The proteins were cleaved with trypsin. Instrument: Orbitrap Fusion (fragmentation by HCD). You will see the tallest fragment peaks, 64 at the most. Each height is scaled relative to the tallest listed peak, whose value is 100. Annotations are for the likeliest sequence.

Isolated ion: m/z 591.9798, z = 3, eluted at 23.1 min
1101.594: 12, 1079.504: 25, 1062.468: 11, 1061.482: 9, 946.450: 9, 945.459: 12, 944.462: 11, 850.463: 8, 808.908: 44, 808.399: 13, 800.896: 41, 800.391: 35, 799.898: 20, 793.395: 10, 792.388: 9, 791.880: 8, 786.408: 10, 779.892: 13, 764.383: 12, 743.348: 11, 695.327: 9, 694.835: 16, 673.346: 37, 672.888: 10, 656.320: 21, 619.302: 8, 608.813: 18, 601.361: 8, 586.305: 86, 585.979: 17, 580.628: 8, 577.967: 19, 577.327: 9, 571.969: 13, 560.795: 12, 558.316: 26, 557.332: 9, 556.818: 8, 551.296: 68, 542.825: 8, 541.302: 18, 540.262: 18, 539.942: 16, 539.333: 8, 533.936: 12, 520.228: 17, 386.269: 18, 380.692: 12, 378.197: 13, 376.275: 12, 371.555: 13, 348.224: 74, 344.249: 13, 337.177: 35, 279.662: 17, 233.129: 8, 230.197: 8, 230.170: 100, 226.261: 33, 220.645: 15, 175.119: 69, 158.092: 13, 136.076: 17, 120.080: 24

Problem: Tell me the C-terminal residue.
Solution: Arginine, symbol R.

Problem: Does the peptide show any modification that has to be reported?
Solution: Yes, report a TMT 6/10/11-plex tag on the N-terminus and a TMT 6/10/11-plex tag on K9.

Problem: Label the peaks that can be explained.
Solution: 230.170: intact tag, 586.305: parent-17^3+, 348.224: y3^2+, 175.119: y1, 551.296: y7^2+, 673.346: b4, 337.177: b4^2+, 558.316: b3, 1079.504: b8, 120.080: immonium F, 656.320: b4-17, 386.269: b1, 540.262: b8^2+, 541.302: b3-17, 608.813: y8^2+, 279.662: b3^2+, 585.979: parent-18^3+, 136.076: immonium Y, 694.835: y10^2+, 158.092: y1-17, 380.692: b5^2+, 1101.594: y7, 743.348: b5-17, 1062.468: b8-17, 1061.482: b8-18, 946.450: b7-18, 850.463: y5-17

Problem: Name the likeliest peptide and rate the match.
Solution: (tmt)-RGDDSFGDK(tmt)YR
Reliability: very strong
Alternatives: none close

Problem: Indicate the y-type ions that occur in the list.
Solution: y1, y3, y7, y8 and y10.

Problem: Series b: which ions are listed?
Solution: b1, b3, b4, b5 and b8.

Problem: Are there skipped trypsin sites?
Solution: Missed after R1 and K9; count 2.